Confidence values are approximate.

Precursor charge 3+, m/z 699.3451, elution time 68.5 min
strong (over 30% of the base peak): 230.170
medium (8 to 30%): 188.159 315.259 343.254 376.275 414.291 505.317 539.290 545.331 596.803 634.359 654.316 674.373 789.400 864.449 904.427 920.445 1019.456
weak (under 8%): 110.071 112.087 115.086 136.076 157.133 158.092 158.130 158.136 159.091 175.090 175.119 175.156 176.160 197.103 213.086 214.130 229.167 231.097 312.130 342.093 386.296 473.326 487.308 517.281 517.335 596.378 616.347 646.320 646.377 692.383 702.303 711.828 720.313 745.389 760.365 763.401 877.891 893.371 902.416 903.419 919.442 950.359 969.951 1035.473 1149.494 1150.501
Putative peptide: [TMT6plex]-IAMEN[Deamidated]DDGRTEEEK[TMT6plex], probability 99%
Molecular formula: C80[13C]8H144N20[15N]2O34S | Monoisotopic mass: 2095.0145 Da | Matched intensity: 71% | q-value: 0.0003 | Source protein: Ataxin-2-like protein (ATXN2L, Q8WWM7) | Protein's organism: Homo sapiens | Observed mass: 2095.013 Da | Order taken from the database: G8-R9
Assigned peaks: y1+ +K[TMT6plex] (376.275) | y2+ +E (505.317) | y3+ +E (634.359) | y4+ +E (763.401) | y5+ +T (864.449) | y7++ +GR (539.290) | y8++ +D (596.803) | y9++ +D (654.316) | y10++ +N[Deamidated] (711.828) | b1+ +[TMT6plex]-I (343.254) | b2+ +A (414.291) | b3+ +M (545.331) | b4+ +E (674.373) | b5+ +N[Deamidated] (789.400) | b6+ +D (904.427) | b7+ +D (1019.456) | y2-H2O+ (487.308) | y3-H2O+ (616.347) | y4-H2O+ (745.389) | a1+ (315.259) | a2+ (386.296) | a3+ (517.335) | a4+ (646.377) | internal TE-H2O (213.086) | internal GR (214.130) | internal TE (231.097) | R-NH3 immonium (112.087) | cleaved tag (230.170)

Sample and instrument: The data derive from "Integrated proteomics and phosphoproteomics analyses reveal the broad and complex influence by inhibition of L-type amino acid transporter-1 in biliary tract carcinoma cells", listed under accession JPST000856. Derived from Homo sapiens. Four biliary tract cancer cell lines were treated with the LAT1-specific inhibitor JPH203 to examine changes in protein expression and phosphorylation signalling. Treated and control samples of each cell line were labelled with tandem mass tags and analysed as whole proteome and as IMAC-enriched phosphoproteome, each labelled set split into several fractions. Sample conditions: strain: KKU-213; material: biliary tract cancer cells; extract: whole proteome. The peptides come from proteins digested with trypsin. The experiment used Q Exactive as its mass spectrometer.